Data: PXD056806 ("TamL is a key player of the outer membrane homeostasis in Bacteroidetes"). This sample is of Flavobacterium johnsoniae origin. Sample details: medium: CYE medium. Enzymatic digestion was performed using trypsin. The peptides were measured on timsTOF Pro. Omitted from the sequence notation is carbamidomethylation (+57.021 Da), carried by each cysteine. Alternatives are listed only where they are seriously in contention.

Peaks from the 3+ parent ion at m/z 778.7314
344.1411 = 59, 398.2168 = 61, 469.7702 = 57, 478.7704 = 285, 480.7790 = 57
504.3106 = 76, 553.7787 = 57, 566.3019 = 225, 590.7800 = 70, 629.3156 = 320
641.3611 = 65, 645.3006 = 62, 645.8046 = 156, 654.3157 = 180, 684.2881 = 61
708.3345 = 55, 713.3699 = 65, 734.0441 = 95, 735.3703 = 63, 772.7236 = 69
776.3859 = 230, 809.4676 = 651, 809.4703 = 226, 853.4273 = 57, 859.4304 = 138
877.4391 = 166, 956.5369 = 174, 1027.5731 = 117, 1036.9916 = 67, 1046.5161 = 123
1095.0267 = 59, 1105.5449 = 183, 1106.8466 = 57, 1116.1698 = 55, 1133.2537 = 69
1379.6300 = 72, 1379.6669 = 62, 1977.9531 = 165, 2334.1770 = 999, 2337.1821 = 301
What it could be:
1. KGENSLFTIDDSAFPAHFLPK [90%]
Monoisotopic mass: 2333.1692 Da; Explained intensity: 69%; Bond coverage: 9 of 20; Taxon: Flavobacterium johnsoniae; Precursor neutral mass: 2333.172 Da; Residues whose order the peaks leave open: K1-L6, I9-D10, D11-S12, P15-H17, L19-K21
Peak identities: [(398.2168, "int. HFL"), (478.7704, "y8²⁺"), (504.3106, "y4"), (629.3156, "b6"), (645.3006, "b12-H2O²⁺"), (645.8046, "b12-NH3²⁺"), (654.3157, "b12²⁺"), (772.7236, "prec-H2O³⁺"), (776.3859, "b7"), (809.4676, "y7"), (853.4273, "y15²⁺"), (859.4304, "b8-H2O"), (877.4391, "b8"), (956.5369, "y8"), (1027.5731, "y9"), (1036.9916, "b19-H2O²⁺"), (1095.0267, "y20-NH3²⁺"), (1105.5449, "b10"), (1977.9531, "b18"), (2334.1770, "prec")]